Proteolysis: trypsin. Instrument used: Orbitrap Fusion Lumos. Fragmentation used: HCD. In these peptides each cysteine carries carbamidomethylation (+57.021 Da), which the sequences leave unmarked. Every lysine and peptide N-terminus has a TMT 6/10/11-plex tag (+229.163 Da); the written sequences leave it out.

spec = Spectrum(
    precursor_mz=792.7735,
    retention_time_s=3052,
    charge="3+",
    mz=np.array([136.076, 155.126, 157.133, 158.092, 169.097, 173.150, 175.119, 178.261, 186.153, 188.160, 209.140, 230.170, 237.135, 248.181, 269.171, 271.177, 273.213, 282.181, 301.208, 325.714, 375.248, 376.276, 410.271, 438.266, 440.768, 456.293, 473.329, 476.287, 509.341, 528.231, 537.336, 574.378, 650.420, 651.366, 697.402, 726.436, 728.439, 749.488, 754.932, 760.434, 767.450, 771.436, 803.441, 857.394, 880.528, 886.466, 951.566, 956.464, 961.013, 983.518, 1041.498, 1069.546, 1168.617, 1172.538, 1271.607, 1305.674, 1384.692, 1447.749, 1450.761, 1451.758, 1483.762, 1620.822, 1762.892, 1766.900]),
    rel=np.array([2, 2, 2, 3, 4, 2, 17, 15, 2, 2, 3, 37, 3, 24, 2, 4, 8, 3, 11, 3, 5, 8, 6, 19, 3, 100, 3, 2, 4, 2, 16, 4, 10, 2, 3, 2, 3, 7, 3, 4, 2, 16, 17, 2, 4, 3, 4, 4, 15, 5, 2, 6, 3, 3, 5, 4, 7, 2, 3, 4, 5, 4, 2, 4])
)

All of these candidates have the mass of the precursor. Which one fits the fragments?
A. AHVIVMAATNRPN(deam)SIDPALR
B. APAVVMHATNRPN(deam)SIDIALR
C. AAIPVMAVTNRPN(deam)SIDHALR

A fits best. b and y ions with a match: 20 for A, 2 for B and 2 for C.

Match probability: 0.99
Fragment matches: y1-NH3 at 158.092 | internal PA at 169.097 | y1 at 175.119 | internal HV-CO at 209.140 | tag ion at 230.170 | internal HV at 237.135 | b3++ at 269.171 | y2-NH3 at 271.177 | a1 at 273.213 | internal PAL at 282.181 | b1 at 301.208 | b4++ at 325.714 | b5++ at 375.248 | a2 at 410.271 | b2 at 438.266 | b6++ at 440.768 | y4 at 456.293 | b7++ at 476.287 | a3 at 509.341 | internal PN(deam)SID at 528.231 | b3 at 537.336 | b4 at 650.420 | b11++ at 697.402 | b5 at 749.488 | y7 at 771.436 | b13++ at 803.441 | b6 at 880.528 | y8 at 886.466 | b7 at 951.566 | b16++ at 961.013 | y9 at 983.518